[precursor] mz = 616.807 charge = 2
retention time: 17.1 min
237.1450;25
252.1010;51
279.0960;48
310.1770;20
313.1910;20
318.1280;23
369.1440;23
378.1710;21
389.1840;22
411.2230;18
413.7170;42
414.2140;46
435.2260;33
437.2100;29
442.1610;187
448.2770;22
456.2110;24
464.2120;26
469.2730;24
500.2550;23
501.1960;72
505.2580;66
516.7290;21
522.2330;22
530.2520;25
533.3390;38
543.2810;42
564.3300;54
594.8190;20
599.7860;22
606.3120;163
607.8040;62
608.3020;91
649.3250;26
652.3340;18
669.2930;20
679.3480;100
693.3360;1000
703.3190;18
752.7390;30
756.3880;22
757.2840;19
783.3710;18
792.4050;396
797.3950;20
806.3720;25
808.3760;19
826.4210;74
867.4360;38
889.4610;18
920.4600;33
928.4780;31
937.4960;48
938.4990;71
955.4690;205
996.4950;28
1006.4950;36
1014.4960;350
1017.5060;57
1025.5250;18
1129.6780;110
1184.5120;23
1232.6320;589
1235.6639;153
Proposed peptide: FASTFDKNFR (99%)
Theoretical neutral mass: 1231.5986 Da
Share of listed intensity explained: 18%
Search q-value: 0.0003
From protein: Protein Z-dependent protease inhibitor (SERPINA10, Q9UK55)
Organism: Homo sapiens
Observed mass: 1231.599 Da
Peak annotations: b4-18 (389.1840), y6^2+ (413.7170), b8^2+ (456.2110), y9^2+ (543.2810), y4 (564.3300), precursor-18^2+ (607.8040), precursor-17^2+ (608.3020), b6 (669.2930), y5 (679.3480), b7 (797.3950), y6 (826.4210), y8-18 (996.4950), y8 (1014.4960)
Likely interfering peptide: DYYVSTAVC(+57.02)R (2+), giving b3 (442.1610), y4 (505.2580), y6 (693.3360), y7 (792.4050), y8 (955.4690)

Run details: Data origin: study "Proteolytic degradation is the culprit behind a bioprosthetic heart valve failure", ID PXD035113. Sampled organism(s): Homo sapiens. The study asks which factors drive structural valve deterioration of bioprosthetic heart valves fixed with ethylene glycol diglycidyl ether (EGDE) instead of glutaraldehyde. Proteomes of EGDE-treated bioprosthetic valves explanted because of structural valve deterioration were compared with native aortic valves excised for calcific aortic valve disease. Digested with trypsin. The measurements were made on maXis.